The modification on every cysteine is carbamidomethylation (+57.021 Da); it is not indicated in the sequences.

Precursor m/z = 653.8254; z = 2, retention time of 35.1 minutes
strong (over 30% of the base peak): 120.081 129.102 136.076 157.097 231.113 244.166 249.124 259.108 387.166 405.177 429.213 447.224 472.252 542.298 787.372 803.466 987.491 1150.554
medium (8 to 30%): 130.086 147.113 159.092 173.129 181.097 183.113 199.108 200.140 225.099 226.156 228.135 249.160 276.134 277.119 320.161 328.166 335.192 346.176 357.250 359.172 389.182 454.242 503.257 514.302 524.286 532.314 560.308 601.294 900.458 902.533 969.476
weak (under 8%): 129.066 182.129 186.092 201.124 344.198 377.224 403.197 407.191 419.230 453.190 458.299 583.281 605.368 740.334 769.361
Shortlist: {"(+43.01)-IYSLWEHSTK": "85%"}
Modified residues: carbamylation on the N-terminus
Elemental formula: C60H87N15O18
Precursor error: +0.7 ppm
Matched intensity: 39%
Bonds covered: 8 of 9
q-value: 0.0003
Taxon: Homo sapiens
Residues whose order the peaks leave open: S8-T9
Ions assigned:
mz,ion
147.113,y1
335.192,y3
472.252,y4
601.294,y5
787.372,y6
900.458,y7
987.491,y8
1150.554,y9
157.097,b1
320.161,b2
407.191,b3
130.086,y1-NH3
454.242,y4-H2O
583.281,y5-H2O
769.361,y6-H2O
969.476,y8-H2O
389.182,b3-H2O
129.102,a1
429.213,LWE internal
453.190,WEH internal
136.076,immonium Y
159.092,immonium W

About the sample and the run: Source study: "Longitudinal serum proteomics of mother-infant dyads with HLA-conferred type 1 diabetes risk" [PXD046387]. The specimen is from Homo sapiens. Conditions of this sample: material: serum; clinical group: HLA-conferred type 1 diabetes risk. The proteins underwent trypsin digestion. Spectra were recorded on Q Exactive HF using HCD fragmentation.